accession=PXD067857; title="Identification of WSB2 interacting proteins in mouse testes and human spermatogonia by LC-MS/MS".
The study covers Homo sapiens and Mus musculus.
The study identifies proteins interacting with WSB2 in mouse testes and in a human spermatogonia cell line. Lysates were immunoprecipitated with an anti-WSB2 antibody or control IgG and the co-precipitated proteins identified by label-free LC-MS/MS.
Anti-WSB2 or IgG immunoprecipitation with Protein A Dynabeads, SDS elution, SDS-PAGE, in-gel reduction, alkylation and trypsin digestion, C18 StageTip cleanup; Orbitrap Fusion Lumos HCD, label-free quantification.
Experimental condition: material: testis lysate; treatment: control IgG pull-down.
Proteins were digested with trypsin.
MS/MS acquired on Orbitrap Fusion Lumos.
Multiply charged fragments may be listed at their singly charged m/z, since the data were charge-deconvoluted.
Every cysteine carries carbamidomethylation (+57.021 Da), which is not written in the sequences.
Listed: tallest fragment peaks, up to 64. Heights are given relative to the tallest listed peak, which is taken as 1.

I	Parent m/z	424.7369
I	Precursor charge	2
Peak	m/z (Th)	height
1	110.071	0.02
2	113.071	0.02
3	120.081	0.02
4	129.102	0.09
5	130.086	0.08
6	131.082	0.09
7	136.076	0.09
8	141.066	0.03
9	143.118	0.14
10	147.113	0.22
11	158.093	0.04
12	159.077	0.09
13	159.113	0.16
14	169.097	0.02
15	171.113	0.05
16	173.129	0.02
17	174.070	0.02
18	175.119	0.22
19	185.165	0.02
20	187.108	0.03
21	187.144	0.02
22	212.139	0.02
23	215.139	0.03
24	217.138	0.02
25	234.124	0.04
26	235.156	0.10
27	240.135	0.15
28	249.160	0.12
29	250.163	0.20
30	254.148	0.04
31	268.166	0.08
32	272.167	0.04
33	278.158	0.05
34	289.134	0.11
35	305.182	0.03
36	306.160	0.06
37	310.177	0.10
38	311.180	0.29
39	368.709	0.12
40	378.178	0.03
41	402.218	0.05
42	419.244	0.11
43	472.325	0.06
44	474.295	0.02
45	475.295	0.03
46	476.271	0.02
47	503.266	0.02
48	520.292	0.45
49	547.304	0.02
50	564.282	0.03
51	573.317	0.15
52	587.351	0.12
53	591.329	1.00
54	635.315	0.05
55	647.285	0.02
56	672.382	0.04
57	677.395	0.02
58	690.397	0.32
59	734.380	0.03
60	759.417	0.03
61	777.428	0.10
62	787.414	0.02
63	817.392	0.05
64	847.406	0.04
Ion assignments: y1 (175.12), y2 (306.16), y3 (419.24), y4 (520.29), y5 (591.33), y6 (690.40), y7 (777.43), b2 (159.08), y1-NH3 (158.09), y2-NH3 (289.13), y3-NH3 (402.22), y4-NH3 (503.27), y5-H2O (573.32), y6-H2O (672.38), y7-H2O (759.42), b2-H2O (141.07), b3-H2O (240.14), a2 (131.08), internal-VA-CO (143.12), internal-SV-CO (159.11), internal-SV-H2O (169.10), internal-VA (171.11), internal-SV (187.11), internal-TL-CO (187.14), internal-TL (215.14)
Peptide call: ASVATLMR
Probability correct: 99%
Calculated mass: 847.4586 Da
Intensity explained: 59%
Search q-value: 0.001
Protein match: Unconventional myosin-Ib (Myo1b, P46735)
Position in protein: 576-583
Precursor neutral mass: 847.459 Da
Order taken from the database: none